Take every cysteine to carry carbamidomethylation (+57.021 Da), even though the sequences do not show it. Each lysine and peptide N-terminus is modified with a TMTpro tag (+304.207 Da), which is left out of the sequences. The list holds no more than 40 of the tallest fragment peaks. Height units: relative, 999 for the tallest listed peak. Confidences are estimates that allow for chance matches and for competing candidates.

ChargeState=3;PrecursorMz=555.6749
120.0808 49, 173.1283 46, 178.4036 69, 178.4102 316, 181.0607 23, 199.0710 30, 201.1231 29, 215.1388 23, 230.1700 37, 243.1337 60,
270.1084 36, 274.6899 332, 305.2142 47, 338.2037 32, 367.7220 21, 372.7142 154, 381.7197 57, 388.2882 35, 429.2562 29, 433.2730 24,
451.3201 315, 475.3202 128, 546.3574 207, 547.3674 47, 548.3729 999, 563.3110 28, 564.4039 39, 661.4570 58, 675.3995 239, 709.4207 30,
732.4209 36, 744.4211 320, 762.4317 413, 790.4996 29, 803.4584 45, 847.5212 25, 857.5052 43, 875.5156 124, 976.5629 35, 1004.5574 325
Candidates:
1. GLAESLELPK (prob. 99%)
Chemical formula: C63[13C]14H131N13[15N]4O22
Calculated mass: 1664.0006 Da
Intensity explained: 77%
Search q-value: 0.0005
Protein: Fanconi anemia group E protein (FANCE, Q9HB96)
Residues: 273-282
Protein's organism: Homo sapiens
Ion assignments:
120.0808 49 ?, 173.1283 46 int(SL-CO), 178.4036 69 ?, 178.4102 316 ?, 181.0607 23 ?, 199.0710 30 ?, 201.1231 29 int(SL), 215.1388 23 int(LE-CO), 230.1700 37 ?, 243.1337 60 int(LE),
270.1084 36 ?, 274.6899 332 y2^2, 305.2142 47 tag ion, 338.2037 32 ?, 367.7220 21 ?, 372.7142 154 ?, 381.7197 57 ?, 388.2882 35 ?, 429.2562 29 ?, 433.2730 24 ?,
451.3201 315 y1, 475.3202 128 b2, 546.3574 207 b3, 547.3674 47 ?, 548.3729 999 y2, 563.3110 28 ?, 564.4039 39 ?, 661.4570 58 y3, 675.3995 239 b4, 709.4207 30 ?,
732.4209 36 ?, 744.4211 320 b5-H2O, 762.4317 413 b5, 790.4996 29 y4, 803.4584 45 ?, 847.5212 25 a6, 857.5052 43 b6-H2O, 875.5156 124 b6, 976.5629 35 a7, 1004.5574 325 b7

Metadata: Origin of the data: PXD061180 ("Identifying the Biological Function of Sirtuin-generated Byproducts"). Source organism: Homo sapiens. Conditions of this sample: strain: HCT116; material: cell lysate; extract: soluble fraction after 48-58 °C heat gradient; multiplexed treatments: water control, O-acetyl-ADP-ribose, ADP-ribose, nicotinamide, NAD, AMP (1 mM each). The digestion used trypsin. The instrument was Orbitrap Fusion Lumos, and the fragmentation method was HCD.